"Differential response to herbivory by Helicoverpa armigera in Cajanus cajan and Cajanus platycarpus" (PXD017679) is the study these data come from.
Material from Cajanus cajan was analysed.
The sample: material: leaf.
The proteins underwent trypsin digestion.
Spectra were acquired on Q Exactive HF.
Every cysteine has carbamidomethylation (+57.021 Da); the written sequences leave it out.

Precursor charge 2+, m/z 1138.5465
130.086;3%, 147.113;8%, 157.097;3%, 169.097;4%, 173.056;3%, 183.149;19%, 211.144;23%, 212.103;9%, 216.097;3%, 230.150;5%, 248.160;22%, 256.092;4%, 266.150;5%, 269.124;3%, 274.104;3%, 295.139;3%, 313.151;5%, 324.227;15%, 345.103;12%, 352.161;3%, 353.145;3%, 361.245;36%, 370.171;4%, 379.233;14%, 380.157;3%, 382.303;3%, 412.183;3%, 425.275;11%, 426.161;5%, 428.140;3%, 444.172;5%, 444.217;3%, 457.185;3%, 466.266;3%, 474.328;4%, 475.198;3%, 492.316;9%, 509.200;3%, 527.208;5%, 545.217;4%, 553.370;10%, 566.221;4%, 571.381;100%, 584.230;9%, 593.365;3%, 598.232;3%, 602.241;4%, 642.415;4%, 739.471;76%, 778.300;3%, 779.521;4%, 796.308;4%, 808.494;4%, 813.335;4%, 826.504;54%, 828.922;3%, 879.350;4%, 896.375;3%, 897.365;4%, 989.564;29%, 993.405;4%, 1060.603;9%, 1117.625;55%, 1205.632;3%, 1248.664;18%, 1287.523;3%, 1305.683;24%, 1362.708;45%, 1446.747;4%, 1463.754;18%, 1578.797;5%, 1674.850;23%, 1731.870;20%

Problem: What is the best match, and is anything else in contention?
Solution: VGDGDTGPNTGGMGAYSPAPILTK 99%

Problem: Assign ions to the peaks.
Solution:
- y1-17, 130.09
- y1, 147.11
- b2, 157.10
- internal PA, 169.10
- internal GD, 173.06
- internal PI-28, 183.15
- internal PI, 211.14
- internal PN, 212.10
- internal NT, 216.10
- y2-18, 230.15
- y2, 248.16
- internal GDT-18, 256.09
- internal PAP, 266.15
- internal GPN, 269.12
- internal GDT, 274.10
- internal PNT-18, 295.14
- internal PNT, 313.15
- internal PIL, 324.23
- internal GDGD, 345.10
- y3, 361.25
- internal TGPN, 370.17
- internal PAPI, 379.23
- internal PILT, 425.28
- b5-18, 426.16
- b5, 444.17
- y4, 474.33
- internal PAPIL, 492.32
- b6-18, 527.21
- b6, 545.22
- y5-18, 553.37
- y5, 571.38
- b7-18, 584.23
- internal PAPILT, 593.37
- b7, 602.24
- y6, 642.42
- y7, 739.47
- b9-17, 796.31
- y8-18, 808.49
- b9, 813.34
- y8, 826.50
- y17-18^2, 828.92
- b10-18, 896.38
- b10-17, 897.37
- y9, 989.56
- y10, 1060.60
- y11, 1117.63
- y12, 1248.66
- b15, 1287.52
- y13, 1305.68
- y14, 1362.71
- y15, 1463.75
- y17, 1674.85
- y18, 1731.87

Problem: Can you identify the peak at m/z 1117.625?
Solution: Assignment for m/z 1117.625: y11, i.e. the last 11 residues (GAYSPAPILTK), charge 1+.

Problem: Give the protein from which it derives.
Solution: phosphoribosylamine--glycine ligase (KK1_007070, A0A151U4Z1), residues 309 to 332.